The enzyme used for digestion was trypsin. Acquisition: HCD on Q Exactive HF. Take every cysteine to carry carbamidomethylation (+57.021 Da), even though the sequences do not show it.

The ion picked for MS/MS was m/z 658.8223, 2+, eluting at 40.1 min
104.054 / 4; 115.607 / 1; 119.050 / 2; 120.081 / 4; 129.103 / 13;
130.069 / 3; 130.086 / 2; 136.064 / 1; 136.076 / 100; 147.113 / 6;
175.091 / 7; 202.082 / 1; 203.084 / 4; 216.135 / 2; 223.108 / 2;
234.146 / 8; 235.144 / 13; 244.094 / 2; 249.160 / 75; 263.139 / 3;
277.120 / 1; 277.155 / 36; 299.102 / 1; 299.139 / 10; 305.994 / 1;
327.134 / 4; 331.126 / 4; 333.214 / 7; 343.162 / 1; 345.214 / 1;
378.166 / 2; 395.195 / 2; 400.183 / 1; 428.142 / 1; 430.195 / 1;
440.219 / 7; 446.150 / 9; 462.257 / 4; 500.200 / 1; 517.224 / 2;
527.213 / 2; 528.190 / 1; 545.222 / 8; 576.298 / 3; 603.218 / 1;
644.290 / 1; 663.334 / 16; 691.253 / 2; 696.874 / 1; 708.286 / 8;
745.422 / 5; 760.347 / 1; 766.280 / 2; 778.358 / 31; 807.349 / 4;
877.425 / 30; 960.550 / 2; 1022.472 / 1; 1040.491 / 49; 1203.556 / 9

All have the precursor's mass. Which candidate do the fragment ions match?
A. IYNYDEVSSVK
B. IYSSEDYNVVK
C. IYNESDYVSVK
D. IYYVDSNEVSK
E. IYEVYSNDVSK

D, which is IYYVDSNEVSK. The b and y ions that match come to 5 for A, 4 for B, 5 for C, 12 for D and 6 for E.

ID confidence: very strong
Peaks accounted for: y1-18 (129.103); y1-17 (130.086); Imm-Y (136.076); y1 (147.113); int(SN) (202.082); y2-18 (216.135); y2 (234.146); int(YV-28) (235.144); int(NE) (244.094); a2 (249.160); int(YV) (263.139); b2 (277.155); int(YY-28) (299.139); int(YY) (327.134); int(SNE) (331.126); y3 (333.214); int(NEV) (343.162); int(YVD) (378.166); int(SNEV) (430.195); b3 (440.219); int(DSNE) (446.150); y4 (462.257); y5 (576.298); y6 (663.334); y7-18 (760.347); y7 (778.358); y8 (877.425); y9-18 (1022.472); y9 (1040.491); y10 (1203.556)